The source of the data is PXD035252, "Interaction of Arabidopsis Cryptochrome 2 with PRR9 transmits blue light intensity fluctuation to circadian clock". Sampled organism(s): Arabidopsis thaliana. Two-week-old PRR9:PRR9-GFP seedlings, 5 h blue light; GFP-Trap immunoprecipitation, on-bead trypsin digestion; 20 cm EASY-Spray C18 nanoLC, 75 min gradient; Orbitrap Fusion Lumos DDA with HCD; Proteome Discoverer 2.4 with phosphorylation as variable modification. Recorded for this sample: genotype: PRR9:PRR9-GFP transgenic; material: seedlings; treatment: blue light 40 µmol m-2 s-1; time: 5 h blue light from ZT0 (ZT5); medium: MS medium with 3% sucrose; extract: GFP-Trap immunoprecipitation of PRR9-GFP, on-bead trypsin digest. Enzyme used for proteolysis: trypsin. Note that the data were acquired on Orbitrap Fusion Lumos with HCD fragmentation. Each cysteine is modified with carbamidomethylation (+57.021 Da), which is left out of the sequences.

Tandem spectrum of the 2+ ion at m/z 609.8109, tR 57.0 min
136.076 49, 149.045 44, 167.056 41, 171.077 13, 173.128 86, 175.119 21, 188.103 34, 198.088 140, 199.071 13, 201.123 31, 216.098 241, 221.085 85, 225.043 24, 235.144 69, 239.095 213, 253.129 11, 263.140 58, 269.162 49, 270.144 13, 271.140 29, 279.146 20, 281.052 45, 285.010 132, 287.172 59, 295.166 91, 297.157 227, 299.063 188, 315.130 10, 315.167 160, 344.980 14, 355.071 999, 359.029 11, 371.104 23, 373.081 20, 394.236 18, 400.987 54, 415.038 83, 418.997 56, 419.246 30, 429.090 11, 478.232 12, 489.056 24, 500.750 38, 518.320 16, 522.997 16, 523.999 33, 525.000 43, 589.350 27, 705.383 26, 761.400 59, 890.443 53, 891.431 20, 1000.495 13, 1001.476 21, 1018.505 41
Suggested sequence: SIQEGDAVLMR [very likely]
Mods: none
Chemical formula: C50H87N15O18S
Monoisotopic mass: 1217.6074 Da
Precursor mass error: -0.1 ppm
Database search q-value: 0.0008
Measured neutral mass: 1217.607 Da
Ions assigned:
ion	m/z
y1	175.119
y3	419.246
y4	518.320
y5	589.350
y7	761.400
y8	890.443
y9	1018.505
b2	201.123
y9-H2O	1000.495
y9-NH3	1001.476
y9-H2O^2	500.750
a2	173.128